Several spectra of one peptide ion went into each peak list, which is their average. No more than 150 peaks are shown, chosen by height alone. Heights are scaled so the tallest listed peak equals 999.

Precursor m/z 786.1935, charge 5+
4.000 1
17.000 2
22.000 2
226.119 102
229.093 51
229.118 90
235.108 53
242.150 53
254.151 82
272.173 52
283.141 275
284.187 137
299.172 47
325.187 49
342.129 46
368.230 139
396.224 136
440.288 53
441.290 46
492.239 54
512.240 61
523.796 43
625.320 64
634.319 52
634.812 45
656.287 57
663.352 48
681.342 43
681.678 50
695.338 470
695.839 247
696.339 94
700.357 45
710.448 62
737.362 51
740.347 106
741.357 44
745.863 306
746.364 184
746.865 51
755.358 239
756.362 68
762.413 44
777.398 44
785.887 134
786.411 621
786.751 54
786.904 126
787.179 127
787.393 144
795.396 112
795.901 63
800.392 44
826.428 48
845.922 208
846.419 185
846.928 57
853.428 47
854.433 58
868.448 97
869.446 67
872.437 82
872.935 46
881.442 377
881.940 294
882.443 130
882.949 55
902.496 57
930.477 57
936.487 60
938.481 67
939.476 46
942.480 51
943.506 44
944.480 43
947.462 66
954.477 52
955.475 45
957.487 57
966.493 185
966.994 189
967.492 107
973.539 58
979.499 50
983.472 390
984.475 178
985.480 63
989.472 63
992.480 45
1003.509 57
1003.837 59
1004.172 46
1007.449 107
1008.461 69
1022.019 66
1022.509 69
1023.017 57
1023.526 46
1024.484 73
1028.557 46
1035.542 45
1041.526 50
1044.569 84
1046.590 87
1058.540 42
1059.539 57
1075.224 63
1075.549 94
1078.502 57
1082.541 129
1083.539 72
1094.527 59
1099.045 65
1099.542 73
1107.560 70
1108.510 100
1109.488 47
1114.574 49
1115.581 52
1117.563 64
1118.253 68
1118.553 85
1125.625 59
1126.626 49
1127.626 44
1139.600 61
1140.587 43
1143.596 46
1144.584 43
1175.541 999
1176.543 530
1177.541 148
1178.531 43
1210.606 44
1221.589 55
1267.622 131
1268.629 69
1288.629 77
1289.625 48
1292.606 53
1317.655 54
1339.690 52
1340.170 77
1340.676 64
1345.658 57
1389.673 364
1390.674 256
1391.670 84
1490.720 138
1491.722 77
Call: FSGGNLETLSDKPGNPVQQALKDFHEKYYSANLMK
Confidence in the match: 0.90
Modifications: none | Theoretical neutral mass: 3925.9309 Da | Protein match: Protease 3 (ptrA, P05458) | Species: Escherichia coli | Order not fixed by the main ion series: F1-S2, G3-L9, S10-K12, P13-V17, A20-E26, S30-K35
Assigned peaks: y9 isotope = 1118.553, y23(2+) isotope = 1340.170, y18-17(2+) isotope = 1099.542, y18(2+) = 1107.560, y18-17(2+) = 1099.045, y9 = 1117.563, b12(2+) = 625.320, y23(2+) 2nd isotope = 1340.676, y8 = 989.472, y26(3+) isotope = 1003.837, y26(3+) = 1003.509, b2 = 235.108, y23(2+) = 1339.690, y16(2+) = 979.499, y6 = 663.352, y7 = 826.428, y26(3+) 2nd isotope = 1004.172

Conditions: The biological source of the sample is Escherichia coli. Spectra were acquired by HCD fragmentation.